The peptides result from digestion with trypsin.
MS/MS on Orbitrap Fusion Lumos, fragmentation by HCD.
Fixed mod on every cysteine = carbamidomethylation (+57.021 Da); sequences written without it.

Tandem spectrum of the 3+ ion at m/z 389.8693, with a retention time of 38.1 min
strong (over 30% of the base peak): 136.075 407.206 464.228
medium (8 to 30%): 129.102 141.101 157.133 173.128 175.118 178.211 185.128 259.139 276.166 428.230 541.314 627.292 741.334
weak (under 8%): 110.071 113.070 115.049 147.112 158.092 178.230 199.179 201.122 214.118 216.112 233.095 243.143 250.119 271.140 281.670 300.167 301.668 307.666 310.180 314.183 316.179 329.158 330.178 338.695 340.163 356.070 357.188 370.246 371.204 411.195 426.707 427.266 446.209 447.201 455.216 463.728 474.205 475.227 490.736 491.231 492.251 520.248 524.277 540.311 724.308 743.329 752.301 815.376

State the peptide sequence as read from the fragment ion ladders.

Given a precursor m/z of 389.8693 and a charge of 3+, the neutral mass equals 1166.586 Da.

In the y series, reading runs from the C-terminus and begins at water plus a proton (19.018):
y1 175.118: +156.100 = R
y2 276.166: +101.048 = T
y3 407.206: +131.040 = M
y4 464.228: +57.022 = G
y5 627.292: +163.064 = Y
y6 741.334: +114.042 = N
What is left from the last y ion to MH+: 426.26 = a gap of unknown composition

From a start of one proton (1.007), the b ions read from the N-terminal end:
b2 185.128: +184.121 = a gap that may be A + L/I (this step gives no order)
b? 427.266: +242.138 = a gap that may be E + L/I, or K + N (this step gives no order)
b? 541.314: +114.048 = N

Together the steps give {184.121}{242.138}NYGMTR, with each open stretch written as its mass.

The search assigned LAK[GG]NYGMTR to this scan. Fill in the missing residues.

Gap 184.121 -> LA (184.121)
Gap 242.138 -> K[GG] (242.138)
Whole peptide: calculated 1166.587 Da, measured 1166.586.

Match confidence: confident
Fragment assignments: 136.08 = imm Y, 157.13 = a2, 158.09 = y1-NH3, 175.12 = y1, 185.13 = b2, 233.10 = internal-MT, 259.14 = y2-NH3, 276.17 = y2, 314.18 = internal-AK[GG], 357.19 = internal-K[GG]N, 407.21 = y3, 427.27 = b3, 447.20 = y4-NH3, 464.23 = y4, 520.25 = internal-K[GG]NY, 524.28 = b4-NH3, 541.31 = b4, 627.29 = y5, 724.31 = y6-NH3, 741.33 = y6